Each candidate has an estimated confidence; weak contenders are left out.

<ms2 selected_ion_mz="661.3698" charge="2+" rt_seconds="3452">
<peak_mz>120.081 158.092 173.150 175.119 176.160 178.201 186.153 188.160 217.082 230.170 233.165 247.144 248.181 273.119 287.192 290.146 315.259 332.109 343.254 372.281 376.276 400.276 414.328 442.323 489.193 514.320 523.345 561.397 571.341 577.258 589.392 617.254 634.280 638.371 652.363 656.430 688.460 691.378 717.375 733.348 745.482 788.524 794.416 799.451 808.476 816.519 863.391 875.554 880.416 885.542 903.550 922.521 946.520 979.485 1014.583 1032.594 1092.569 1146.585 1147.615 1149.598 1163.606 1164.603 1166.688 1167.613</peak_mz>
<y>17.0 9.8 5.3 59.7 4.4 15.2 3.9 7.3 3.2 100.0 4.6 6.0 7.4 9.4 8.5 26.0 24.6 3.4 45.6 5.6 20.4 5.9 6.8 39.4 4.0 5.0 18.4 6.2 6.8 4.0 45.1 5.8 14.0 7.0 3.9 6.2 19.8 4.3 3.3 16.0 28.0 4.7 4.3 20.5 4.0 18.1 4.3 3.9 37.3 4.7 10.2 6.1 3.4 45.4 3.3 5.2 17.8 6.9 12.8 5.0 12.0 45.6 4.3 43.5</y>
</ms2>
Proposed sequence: (tmt)-LVFVGASEDR
Estimated confidence: high
Calculated monoisotopic mass: 1320.7241 Da
Mass error: +0.7 ppm
Bonds covered: 9 of 9
Protein match: Peroxisomal ATPase PEX6 (Pex6, Q99LC9)
Measured neutral mass: 1320.725 Da
Order not fixed by the main ion series: none
What each peak is: whole tag = 230.170; y1 = 175.119; b1 = 343.254; y9 = 979.485; b3 = 589.392; b2 = 442.323; y8 = 880.416; b5 = 745.482; y2 = 290.146; a1 = 315.259; b4 = 688.460; b6 = 816.519; F immonium = 120.081; y7 = 733.348; y6 = 634.280; b9 = 1147.615; b7 = 903.550; y1-17 = 158.092; y2-17 = 273.119; a2 = 414.328; a3 = 561.397; int VF = 247.144; y6-17 = 617.254; b8 = 1032.594; a6 = 788.524; b7-18 = 885.542; y8-17 = 863.391; y4-17 = 489.193; y5 = 577.258; a7 = 875.554; prec-18^2 = 652.363; int SED = 332.109; b8-18 = 1014.583; int SE = 217.082

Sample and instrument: Taxonomy: Mus musculus. Experimental condition: run type: fraction series; material: liver; genotype: Hlcs floxed; time: 24 h fasted; tmt mix: eGFP-injected control and iCre-injected Hlcs liver knockout; fraction: 8. Peptides were produced with trypsin as the protease. Instrument: Orbitrap Fusion Lumos, HCD.